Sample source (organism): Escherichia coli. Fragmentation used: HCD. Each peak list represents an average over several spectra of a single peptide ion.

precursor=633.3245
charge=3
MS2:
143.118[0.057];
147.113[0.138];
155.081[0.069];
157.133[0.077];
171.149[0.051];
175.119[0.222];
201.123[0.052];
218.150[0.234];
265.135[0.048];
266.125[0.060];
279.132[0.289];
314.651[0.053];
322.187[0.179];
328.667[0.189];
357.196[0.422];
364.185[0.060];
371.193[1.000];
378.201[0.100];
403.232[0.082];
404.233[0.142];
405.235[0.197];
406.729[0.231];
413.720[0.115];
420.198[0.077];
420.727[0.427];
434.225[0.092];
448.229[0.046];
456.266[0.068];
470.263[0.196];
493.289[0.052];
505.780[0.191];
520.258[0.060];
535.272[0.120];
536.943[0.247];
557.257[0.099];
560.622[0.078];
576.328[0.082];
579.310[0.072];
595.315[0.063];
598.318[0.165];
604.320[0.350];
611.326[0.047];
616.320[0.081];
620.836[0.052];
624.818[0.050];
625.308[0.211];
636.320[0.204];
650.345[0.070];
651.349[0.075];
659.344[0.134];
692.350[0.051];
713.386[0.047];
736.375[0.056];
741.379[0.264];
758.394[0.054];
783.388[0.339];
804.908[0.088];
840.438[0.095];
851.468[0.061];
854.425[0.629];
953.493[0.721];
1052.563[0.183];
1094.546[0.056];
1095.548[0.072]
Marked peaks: 147.113 (y1) | 157.133 (a2) | 201.123 (y2-NH3) | 218.150 (y2) | 266.125 (GAH internal) | 322.187 (b3) | 434.225 (y4) | 535.272 (y5) | 595.315 (y11++) | 636.320 (y6) | 659.344 (y13++) | 783.388 (y7) | 854.425 (y8) | 953.493 (y9) | 1052.563 (y10)
Assignment: LAHAM[Carbamidomethyl]GAHVVAFTTSEAK
ID confidence: 0.90
Other possibilities: LAHAMGAH[Carbamidomethyl]VVAFTTSEAK - 0.05; LAH[Carbamidomethyl]AMGAHVVAFTTSEAK - 0.05
Calculated monoisotopic mass: 1896.9516 Da
Matched intensity: 32%
Bond coverage: 12 of 17
Organism: Escherichia coli
Order not shown by the fragments: L1-H3, A4-M5, G6-A7, S15-E16